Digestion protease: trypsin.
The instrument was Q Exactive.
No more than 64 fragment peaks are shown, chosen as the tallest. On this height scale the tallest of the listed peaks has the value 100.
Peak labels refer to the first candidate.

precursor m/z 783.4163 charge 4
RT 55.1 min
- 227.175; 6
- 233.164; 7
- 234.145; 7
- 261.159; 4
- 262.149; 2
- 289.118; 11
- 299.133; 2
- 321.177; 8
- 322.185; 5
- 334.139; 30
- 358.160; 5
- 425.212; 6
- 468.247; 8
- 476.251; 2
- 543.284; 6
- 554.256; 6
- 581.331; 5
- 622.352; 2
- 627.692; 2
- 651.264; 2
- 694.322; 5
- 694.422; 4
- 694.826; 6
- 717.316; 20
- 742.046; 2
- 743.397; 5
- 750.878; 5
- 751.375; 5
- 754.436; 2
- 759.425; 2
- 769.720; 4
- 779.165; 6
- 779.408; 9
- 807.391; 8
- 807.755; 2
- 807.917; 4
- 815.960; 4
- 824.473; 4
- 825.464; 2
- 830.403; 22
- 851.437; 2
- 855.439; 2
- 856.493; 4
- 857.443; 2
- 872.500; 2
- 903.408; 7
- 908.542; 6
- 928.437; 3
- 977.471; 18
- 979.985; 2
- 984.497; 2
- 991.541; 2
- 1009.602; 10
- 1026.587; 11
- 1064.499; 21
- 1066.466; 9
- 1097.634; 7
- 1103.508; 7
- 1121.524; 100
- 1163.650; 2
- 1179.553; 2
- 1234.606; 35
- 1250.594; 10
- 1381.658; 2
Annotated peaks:
ion	m/z
y2	234.145
y3	321.177
y4	468.247
y5	581.331
y6	694.422
y8	908.542
y9	1009.602
y14^2	759.425
y15^2	815.960
y16^2	872.500
y17^3	627.692
y27^3	991.541
b9	903.408
b10	1066.466
b11	1179.553
b12	1250.594
b13^2	694.322
b14^2	750.878
b4-H2O	299.133
b19-NH3^2	984.497
parent-NH3^4	779.165
internal-IAH	322.185
b13^2 iso1	694.826
b14^2 iso1	751.375
Proposed peptides: {"SATGVKDEDYIAHLLVANSHTTLLLFSSK": "confident"}
PTMs: none
Error: +0.5 ppm
Bond coverage: 15 of 28
Measured neutral mass: 3129.636 Da
Probably co-isolated: DAFLGSFLYEYSR (2+, m/z 784.38): b3 334.139, y3 425.212, y4 554.256, y6 830.403, b8 851.437, y7 977.471, y9 1121.524, y10 1234.606